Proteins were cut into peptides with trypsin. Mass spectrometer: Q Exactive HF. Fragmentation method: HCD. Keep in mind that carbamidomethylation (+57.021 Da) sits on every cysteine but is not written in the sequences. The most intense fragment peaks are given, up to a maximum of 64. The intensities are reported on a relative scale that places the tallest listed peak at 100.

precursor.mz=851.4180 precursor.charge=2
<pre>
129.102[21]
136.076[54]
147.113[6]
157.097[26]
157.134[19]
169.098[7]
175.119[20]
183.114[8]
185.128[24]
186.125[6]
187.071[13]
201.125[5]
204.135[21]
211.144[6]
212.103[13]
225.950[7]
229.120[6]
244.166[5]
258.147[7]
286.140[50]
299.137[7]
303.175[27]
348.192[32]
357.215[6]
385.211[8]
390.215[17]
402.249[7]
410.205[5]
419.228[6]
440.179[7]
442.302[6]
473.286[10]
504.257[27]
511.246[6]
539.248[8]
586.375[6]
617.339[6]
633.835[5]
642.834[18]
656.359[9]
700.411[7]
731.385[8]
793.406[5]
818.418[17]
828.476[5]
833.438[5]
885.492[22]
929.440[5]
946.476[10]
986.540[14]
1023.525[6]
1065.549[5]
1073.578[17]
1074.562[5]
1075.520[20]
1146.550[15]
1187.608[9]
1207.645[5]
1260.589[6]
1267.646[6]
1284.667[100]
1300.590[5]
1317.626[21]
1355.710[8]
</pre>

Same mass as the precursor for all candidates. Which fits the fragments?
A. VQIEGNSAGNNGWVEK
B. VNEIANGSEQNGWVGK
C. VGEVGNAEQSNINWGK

Candidate C.

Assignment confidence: 0.99
Identified fragments: a2 129.102 | y1 147.113 | b2 157.097 | y2-H2O 186.125 | y2 204.135 | a3 258.147 | b3 286.140 | a4 357.215 | b4 385.211 | y3 390.215 | y4 504.257 | b6-NH3 539.248 | y5 617.339 | y6 731.385 | y7 818.418 | y8-NH3 929.440 | y8 946.476 | y9 1075.520 | y10 1146.550 | y11 1260.589 | y12-NH3 1300.590 | y12 1317.626